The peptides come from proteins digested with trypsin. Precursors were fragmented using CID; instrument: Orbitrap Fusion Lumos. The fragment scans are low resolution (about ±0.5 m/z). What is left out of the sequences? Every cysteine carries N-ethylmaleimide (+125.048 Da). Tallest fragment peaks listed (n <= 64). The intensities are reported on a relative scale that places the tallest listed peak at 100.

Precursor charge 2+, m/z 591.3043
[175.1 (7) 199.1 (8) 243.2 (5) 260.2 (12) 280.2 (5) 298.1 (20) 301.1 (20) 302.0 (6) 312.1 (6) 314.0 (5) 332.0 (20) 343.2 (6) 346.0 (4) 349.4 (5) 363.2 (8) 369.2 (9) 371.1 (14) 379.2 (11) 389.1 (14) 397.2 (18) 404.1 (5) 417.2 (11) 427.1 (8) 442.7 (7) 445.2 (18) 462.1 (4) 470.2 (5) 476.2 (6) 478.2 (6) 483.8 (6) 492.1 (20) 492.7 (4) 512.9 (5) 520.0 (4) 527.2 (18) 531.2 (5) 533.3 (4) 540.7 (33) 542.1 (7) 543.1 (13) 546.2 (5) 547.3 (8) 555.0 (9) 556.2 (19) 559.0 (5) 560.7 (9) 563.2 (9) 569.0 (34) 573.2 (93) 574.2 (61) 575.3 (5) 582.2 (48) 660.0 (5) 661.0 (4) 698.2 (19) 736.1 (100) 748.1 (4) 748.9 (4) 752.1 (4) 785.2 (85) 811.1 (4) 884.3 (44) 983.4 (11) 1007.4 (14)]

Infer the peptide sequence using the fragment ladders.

Taking the precursor at m/z 591.3043 with its charge of 2+, we get a neutral mass of 1180.594 Da.

The y series goes from the C-terminus, and its starting value is water plus a proton (19.018):
y1 175.1: +156.1 = R
y2 312.1: +137.0 = H
y4 470.2: +158.1 = a gap that may be A + S, or G + T (this step gives no order)
y 698.2: +228.0 = a gap, not read here
y 785.2: +87.0 = S
y 884.3: +99.1 = V
y 983.4: +99.1 = V
Step from the final y ion to the whole peptide (MH+): 198.2 = a gap that may be P + T, or V + V (this step gives no order)

For the b series, read from the N-terminus and start from a proton (1.007):
b2 199.1: +198.1 = a gap that may be P + T, or V + V (this step gives no order)
b3 298.1: +99.0 = V
b4 397.2: +99.1 = V
b 1007.4: +610.2 = a gap, not read here
Remainder from the last b ion to MH+ minus water: 156.2 = R

Reading, N- to C-terminus: {198.1}VVS{228.0}{158.1}HR (unresolved stretches are given as masses).

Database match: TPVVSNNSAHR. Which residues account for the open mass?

198.1 Da is TP, whose residues add up to 198.100.
228.0 Da is NN, whose residues add up to 228.086.
158.1 Da is SA, whose residues add up to 158.069.
Its calculated mass is 1180.595 Da, and the precursor gives 1180.594.

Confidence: very high
Peak labels: y7 (785.2); parent-H2O^2 (582.2); y8 (884.3); y10^2 (540.7); b3 (298.1); y9^2 (492.1); y6 (698.2); b4 (397.2); b10 (1007.4); y9 (983.4); b4-H2O (379.2); a4 (369.2); b2 (199.1); y1 (175.1); y8^2 (442.7); y2 (312.1); y4 (470.2); b3-H2O (280.2)